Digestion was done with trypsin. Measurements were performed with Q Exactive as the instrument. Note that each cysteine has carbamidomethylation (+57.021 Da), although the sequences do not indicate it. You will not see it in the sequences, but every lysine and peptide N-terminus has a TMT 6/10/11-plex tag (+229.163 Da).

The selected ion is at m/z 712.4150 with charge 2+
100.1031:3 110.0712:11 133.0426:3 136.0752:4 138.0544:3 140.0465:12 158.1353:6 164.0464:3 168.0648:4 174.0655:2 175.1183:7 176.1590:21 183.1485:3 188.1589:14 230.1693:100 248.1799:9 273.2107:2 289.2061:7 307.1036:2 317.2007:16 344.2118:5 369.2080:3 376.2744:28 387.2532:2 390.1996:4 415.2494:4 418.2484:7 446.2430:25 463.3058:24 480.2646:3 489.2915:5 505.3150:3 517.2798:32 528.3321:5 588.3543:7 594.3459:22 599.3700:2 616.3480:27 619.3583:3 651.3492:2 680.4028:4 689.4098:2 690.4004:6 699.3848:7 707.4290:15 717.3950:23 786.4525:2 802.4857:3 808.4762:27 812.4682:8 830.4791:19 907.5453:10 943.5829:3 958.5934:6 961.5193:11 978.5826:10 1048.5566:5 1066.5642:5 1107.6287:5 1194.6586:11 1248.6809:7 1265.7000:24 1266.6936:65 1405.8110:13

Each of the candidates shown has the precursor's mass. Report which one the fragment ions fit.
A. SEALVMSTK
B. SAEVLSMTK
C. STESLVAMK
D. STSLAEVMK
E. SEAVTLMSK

Choice E (SEAVTLMSK). Matched b and y ions per candidate: 8 for A, 8 for B, 5 for C, 6 for D and 16 for E.

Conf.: 99%
Peak labels:
* 376.2744 = y1
* 463.3058 = y2
* 594.3459 = y3
* 707.4290 = y4
* 808.4762 = y5
* 907.5453 = y6
* 978.5826 = y7
* 1107.6287 = y8
* 317.2007 = b1
* 446.2430 = b2
* 517.2798 = b3
* 616.3480 = b4
* 717.3950 = b5
* 830.4791 = b6
* 961.5193 = b7
* 1048.5566 = b8
* 690.4004 = y4-NH3
* 699.3848 = b5-H2O
* 812.4682 = b6-H2O
* 289.2061 = a1
* 418.2484 = a2
* 588.3543 = a4
* 802.4857 = a6
* 230.1693 = tag ion